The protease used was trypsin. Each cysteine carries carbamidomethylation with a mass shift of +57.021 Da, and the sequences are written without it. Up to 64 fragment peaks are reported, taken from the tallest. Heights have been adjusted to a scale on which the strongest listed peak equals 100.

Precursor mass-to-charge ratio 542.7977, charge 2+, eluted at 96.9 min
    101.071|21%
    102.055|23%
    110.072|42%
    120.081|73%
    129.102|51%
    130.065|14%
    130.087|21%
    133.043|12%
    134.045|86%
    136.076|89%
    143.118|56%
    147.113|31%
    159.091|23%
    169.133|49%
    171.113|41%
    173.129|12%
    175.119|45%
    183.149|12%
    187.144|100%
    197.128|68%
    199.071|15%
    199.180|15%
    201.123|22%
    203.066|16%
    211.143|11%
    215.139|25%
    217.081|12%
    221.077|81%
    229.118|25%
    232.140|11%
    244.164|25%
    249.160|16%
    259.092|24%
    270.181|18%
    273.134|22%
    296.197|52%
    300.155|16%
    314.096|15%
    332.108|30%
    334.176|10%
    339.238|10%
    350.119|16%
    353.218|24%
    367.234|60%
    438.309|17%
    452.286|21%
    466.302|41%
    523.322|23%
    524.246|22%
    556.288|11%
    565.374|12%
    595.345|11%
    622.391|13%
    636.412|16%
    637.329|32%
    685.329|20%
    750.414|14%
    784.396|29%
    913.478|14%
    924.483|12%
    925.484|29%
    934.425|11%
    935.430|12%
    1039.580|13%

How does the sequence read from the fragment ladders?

The 2+ precursor ion, m/z 542.7977, has neutral mass 1083.581 Da.

Reading the y ions from the C-terminus, with water plus a proton (19.018) as the start:
y1 134.045: +115.027 = D
y2 221.077: +87.032 = S
y3 350.119: +129.042 = E
From the last y ion up to MH+: 734.47 = residues left unassigned

b ladder (N-terminus first), start = proton (1.007):
b ion 270.181: +269.174 = perhaps L/I + R (order unknown)
b ion 367.234: +97.053 = P
b ion 466.302: +99.068 = V
b ion 565.374: +99.072 = V
b ion 636.412: +71.038 = A

The complement of y 350.119 lies 99.06 from b 636.412: V

From these steps alone: [269.174]PVVAVESD.

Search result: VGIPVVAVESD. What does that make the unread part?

VGI accounts for the 269.174 gap (calc. 269.174).
The whole peptide comes to 1083.581 Da, against 1083.581 measured.

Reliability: 0.99
Peak annotations: 102.055 (immonium E); 129.102 (a2); 134.045 (y1); 203.066 (y2-H2O); 221.077 (y2); 270.181 (b3); 296.197 (internal-PVV); 300.155 (internal-AVE); 332.108 (y3-H2O); 339.238 (a4); 350.119 (y3); 367.234 (b4); 438.309 (a5); 466.302 (b5); 565.374 (b6); 595.345 (internal-PVVAVE); 636.412 (b7)